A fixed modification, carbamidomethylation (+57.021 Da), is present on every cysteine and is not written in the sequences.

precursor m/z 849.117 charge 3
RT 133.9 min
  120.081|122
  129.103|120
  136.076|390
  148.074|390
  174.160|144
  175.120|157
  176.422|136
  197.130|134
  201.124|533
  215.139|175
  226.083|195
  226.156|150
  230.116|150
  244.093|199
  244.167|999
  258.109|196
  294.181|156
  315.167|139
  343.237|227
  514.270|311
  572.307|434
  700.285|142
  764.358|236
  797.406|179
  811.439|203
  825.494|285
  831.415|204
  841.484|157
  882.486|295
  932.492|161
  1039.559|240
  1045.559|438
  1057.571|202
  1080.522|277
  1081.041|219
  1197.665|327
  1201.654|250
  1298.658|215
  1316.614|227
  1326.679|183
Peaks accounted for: 129.103 = y1-H2O, 136.076 = immonium Y, 226.156 = b2, 244.167 = y2, 315.167 = int(SLN), 343.237 = y3, 514.270 = b9-H2O++, 882.486 = b8, 1045.559 = b9, 1057.571 = y10
First choice: KPLEVSDLYSLNEADTSNLLVPK [high, 90%]
Chemical formula: C113H185N27O39
Matched intensity: 33%
Bond coverage: 6 of 22
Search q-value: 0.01
Protein: Multidrug resistance-associated protein 1 (mrp-4, G5EFP3)
Protein positions: 243-265
Protein's organism: Caenorhabditis elegans

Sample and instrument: Sample source (organism): Caenorhabditis elegans. Experimental condition: material: whole body; genotype: wild type; treatment: Escherichia coli OP50 (control); time: 12 h post L4 (young adult); medium: peptone-free medium plates. Peptides were generated by digestion with trypsin. MS/MS on Orbitrap Fusion Lumos, fragmentation by HCD.